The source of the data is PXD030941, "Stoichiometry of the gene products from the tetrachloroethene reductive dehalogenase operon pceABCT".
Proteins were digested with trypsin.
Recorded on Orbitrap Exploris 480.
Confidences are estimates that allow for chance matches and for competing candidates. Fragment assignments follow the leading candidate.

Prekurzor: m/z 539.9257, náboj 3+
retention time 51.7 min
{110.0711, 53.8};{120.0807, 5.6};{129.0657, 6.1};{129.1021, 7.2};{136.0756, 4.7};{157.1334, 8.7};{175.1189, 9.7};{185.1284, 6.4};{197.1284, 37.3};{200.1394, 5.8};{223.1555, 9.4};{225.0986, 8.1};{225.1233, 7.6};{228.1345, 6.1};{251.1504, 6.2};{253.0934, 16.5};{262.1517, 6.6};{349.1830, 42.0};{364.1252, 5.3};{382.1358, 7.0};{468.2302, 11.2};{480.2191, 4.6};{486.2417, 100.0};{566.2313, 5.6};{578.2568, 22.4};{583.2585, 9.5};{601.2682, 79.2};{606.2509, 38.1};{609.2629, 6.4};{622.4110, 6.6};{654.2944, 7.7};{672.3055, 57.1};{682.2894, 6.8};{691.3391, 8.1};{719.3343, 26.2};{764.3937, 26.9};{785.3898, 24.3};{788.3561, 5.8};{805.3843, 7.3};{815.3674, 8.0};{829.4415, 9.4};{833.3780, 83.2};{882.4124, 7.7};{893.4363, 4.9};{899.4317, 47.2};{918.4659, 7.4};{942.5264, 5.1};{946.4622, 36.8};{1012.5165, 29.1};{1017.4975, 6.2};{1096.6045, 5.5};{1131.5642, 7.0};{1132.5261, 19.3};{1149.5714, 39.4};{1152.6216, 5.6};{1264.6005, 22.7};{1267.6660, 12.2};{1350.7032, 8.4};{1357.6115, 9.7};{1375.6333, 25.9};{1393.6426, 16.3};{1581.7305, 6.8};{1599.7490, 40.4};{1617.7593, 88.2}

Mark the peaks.
- 110.0711: H immonium
- 157.1334: int. LA-28
- 175.1189: y1
- 185.1284: int. LA
- 197.1284: a2
- 200.1394: int. IN-28
- 223.1555: int. HI-28
- 225.0986: int. HS
- 225.1233: b2
- 228.1345: int. IN
- 251.1504: int. HI
- 253.0934: int. DH
- 262.1517: y2
- 349.1830: y3
- 364.1252: int. EDH-18
- 382.1358: int. EDH
- 468.2302: y4-18
- 480.2191: int. DHIN
- 486.2417: y4
- 578.2568: a5
- 583.2585: y5-18
- 601.2682: y5
- 606.2509: b5
- 654.2944: y6-18
- 672.3055: y6
- 691.3391: a6
- 719.3343: b6
- 785.3898: y7
- 805.3843: a7
- 815.3674: b7-18
- 833.3780: b7
- 882.4124: y8-17
- 899.4317: y8
- 918.4659: a8
- 946.4622: b8
- 1012.5165: y9
- 1017.4975: b9
- 1131.5642: y10-18
- 1132.5261: b10
- 1149.5714: y10
- 1264.6005: y11
- 1375.6333: y12-18
- 1393.6426: y12
- 1617.7593: precursor

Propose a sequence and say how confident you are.
[-17.0265]-QIEDHINLADHSSR
Posterior probability: 0.99
Alternative assignments: none in contention

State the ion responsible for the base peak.
The m/z 486.2417 peak is y4, meaning the last 4 residues (HSSR), charge 1+.